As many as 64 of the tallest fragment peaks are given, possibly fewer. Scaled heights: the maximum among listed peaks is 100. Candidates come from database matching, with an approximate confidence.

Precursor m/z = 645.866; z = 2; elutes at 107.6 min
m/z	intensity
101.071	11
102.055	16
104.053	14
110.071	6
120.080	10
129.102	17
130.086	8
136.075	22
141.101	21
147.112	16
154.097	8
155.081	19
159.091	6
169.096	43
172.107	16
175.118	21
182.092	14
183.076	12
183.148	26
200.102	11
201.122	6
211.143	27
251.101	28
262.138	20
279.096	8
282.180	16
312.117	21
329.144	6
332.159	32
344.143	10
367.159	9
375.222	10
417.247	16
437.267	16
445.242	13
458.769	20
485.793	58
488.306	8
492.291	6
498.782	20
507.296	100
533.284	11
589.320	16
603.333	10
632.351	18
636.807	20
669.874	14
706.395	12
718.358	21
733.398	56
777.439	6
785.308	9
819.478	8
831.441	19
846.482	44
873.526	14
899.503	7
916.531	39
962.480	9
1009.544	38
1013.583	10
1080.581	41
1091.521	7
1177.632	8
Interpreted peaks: 175.118: y1 +R | 533.284: y4 +QMV | 632.351: y5 +V | 733.398: y6 +T | 846.482: y7 +L | 1009.544: y8 +Y | 1080.581: y9 +A | 1177.632: y10 +P | 589.320: y10^2+ | 211.143: b2 +LP | 282.180: b3 +A | 445.242: b4 +Y | 183.148: a2 | 417.247: a4 | 332.159: int PAY | 101.071: imm Q | 104.053: imm M | 136.075: imm Y
Possible sequences:
* LPAYLTVQMVR: 99%
Modifications: none; Calculated mass: 1289.7166 Da; Cleavages seen: 8 of 10; Source protein: Ubiquitin carboxyl-terminal hydrolase (USP14, A0A671Y160); Protein positions: 319-329; Organism: Sparus aurata; Observed mass: 1289.717 Da

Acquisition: Species of origin: Sparus aurata. Recorded for this sample: material: skin mucus; treatment: hypoxia. For digestion, trypsin was used. Recorded on Q Exactive.